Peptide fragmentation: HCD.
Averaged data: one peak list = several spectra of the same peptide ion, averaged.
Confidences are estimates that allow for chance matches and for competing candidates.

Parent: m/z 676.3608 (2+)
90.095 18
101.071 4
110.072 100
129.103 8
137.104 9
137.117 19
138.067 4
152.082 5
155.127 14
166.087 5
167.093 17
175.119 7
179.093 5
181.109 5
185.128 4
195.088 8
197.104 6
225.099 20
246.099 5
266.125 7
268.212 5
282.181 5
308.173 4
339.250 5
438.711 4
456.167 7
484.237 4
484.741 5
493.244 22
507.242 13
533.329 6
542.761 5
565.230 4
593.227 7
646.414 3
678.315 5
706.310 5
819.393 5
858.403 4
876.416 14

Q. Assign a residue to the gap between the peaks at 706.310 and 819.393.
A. The gap amounts to 113.083; the matching residue is leucine or isoleucine (L/I) at residue mass 113.084.

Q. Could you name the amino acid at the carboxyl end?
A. Lysine (K)

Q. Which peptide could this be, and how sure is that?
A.
* HSC(+57.02)AHLLGHAIK(+8.01), confident, 99%

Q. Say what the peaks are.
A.
110.072	immonium H
137.117	y1-18
155.127	y1
167.093	internal GH-28
185.128	internal AI
195.088	internal GH
197.104	a2
225.099	b2
266.125	internal GHA
268.212	y2
308.173	internal LGH
339.250	y3
438.711	b8^2+
456.167	b4
507.242	b9^2+
533.329	y5
542.761	b10^2+
565.230	a5
593.227	b5
646.414	y6
678.315	a6
706.310	b6
819.393	b7
858.403	b8-18
876.416	b8

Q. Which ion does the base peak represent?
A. The ion at m/z 110.072 is immonium H, corresponding to the immonium ion of histidine.

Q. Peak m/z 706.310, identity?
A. At m/z 706.310: b6, corresponding to the first 6 residues (HSCAHL), charge 1+.